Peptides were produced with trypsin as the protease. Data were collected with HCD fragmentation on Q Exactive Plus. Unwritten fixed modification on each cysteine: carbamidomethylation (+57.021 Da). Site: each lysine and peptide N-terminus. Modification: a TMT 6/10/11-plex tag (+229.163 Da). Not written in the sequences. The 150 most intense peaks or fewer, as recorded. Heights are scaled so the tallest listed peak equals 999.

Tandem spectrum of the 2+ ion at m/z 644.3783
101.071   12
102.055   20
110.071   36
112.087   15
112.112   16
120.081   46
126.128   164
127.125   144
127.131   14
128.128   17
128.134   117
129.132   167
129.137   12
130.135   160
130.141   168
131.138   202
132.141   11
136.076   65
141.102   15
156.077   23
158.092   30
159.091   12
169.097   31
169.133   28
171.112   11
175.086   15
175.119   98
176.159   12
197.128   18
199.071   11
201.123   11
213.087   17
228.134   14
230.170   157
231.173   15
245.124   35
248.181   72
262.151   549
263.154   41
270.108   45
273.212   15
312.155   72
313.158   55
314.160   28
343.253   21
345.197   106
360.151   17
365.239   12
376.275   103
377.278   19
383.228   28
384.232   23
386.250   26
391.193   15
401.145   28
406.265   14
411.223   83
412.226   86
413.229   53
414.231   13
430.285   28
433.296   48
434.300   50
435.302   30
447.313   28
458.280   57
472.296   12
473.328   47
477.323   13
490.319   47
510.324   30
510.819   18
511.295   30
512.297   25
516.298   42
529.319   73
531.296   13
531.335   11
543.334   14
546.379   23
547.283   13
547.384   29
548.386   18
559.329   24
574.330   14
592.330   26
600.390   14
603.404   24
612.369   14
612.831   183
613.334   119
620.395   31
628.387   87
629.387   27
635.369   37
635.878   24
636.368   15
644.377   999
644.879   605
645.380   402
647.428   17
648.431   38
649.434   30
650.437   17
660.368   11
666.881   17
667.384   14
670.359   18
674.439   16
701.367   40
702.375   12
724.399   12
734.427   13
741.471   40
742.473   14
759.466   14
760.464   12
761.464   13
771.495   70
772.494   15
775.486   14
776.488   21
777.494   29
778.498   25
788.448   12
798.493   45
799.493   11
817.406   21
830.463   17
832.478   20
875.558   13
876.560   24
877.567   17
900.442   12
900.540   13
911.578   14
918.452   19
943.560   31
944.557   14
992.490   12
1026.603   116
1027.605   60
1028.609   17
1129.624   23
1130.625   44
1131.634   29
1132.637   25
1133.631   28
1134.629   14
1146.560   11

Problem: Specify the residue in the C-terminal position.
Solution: R, that is, arginine.

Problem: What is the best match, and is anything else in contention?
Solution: DIAVLGIDSR (near certain, 99%)

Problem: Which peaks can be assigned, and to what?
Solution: precursor++ 644.377 | precursor++ isotope 644.879 | y2 262.151 | precursor++ 2nd isotope 645.380 | reporter ion 131.138 | reporter ion 130.141 | reporter ion 129.132 | reporter ion 126.128 | reporter ion 130.135 | cleaved tag 230.170 | reporter ion 127.125 | reporter ion 128.134 | b8 1026.603 | b1 345.197 | y1 175.119 | b4 628.387 | b3 529.319 | b8 isotope 1027.605 | b2 458.280 | b6 798.493 | y2 isotope 263.154 | b5 741.471 | precursor-H2O++ 635.369 | y2-NH3 245.124 | y9 943.560 | y1-NH3 158.092 | a2 430.285 | b4 isotope 629.387 | y3-NH3 360.151 | reporter ion 128.128 | b8 2nd isotope 1028.609 | R-NH3 immonium 112.087 | cleaved tag isotope 231.173 | y9 isotope 944.557 | reporter ion 127.131 | b5 isotope 742.473 | a4 600.390 | b7 911.578 | y5 547.283 | reporter ion 129.137 | y6 660.368 | b6 isotope 799.493 | reporter ion isotope 132.141